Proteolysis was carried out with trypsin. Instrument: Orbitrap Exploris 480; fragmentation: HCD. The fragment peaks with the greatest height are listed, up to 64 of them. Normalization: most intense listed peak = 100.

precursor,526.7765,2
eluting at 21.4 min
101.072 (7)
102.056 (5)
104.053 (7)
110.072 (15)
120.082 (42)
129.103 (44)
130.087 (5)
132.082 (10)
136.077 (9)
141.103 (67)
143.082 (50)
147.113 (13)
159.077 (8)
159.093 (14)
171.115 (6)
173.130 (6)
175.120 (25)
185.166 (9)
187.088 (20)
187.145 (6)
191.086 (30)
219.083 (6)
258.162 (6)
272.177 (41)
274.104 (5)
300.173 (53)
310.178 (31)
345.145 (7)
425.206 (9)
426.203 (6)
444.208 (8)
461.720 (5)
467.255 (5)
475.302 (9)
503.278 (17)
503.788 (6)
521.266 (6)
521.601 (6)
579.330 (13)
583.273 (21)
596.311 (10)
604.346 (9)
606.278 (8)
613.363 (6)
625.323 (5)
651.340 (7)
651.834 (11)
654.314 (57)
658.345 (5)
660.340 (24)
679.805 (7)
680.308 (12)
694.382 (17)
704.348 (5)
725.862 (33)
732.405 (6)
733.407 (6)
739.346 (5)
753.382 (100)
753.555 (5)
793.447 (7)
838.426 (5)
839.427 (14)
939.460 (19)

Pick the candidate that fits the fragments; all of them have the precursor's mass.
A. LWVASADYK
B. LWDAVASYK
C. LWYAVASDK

A, i.e. LWVASADYK.

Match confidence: very strong
Annotation:
y1-H2O	129.103
y1-NH3	130.087
imm Y	136.077
y1	147.113
imm W	159.093
a2	272.177
int SAD	274.104
b2	300.173
y2	310.178
int ASAD	345.145
y3	425.206
y8-NH3^2+	461.720
y5	583.273
y6	654.314
y7	753.382
y8	939.460